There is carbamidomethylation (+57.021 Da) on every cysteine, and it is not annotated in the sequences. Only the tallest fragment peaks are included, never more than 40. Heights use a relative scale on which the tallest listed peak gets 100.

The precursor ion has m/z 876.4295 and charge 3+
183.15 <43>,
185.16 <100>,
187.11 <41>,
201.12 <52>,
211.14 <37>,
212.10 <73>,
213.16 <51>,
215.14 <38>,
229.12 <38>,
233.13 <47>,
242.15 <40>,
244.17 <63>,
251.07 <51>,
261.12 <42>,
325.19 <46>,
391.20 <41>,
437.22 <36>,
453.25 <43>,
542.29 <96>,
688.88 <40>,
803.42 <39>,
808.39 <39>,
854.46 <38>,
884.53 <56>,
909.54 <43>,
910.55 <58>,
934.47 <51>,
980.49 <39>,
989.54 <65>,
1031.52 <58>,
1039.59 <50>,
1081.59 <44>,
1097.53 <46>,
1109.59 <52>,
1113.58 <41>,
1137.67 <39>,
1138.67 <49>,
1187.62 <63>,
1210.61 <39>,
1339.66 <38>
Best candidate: LVTSFDTVEDFWGVYNHIQAASK
Probability correct: 60%
Peak annotations:
m/z 185.16: a(2)
m/z 213.16: b(2)
m/z 1031.52: y(9)
m/z 1113.58: y(10)-NH3
m/z 1187.62: y(11)

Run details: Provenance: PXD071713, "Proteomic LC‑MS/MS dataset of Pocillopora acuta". Species: Pocillopora acuta. Pools of 10 larvae extracted with TFA and neutralised with Tris, reduced (TCEP), alkylated (chloroacetamide), trypsin-digested and C18-desalted. NanoLC on CSH C18 with a 45 min gradient, Q Exactive HF, positive ESI, Top20 DDA. The sample: material: whole larvae (pool of 10); time: planula larva. Digestion was done with trypsin. Acquisition: HCD on Q Exactive HF.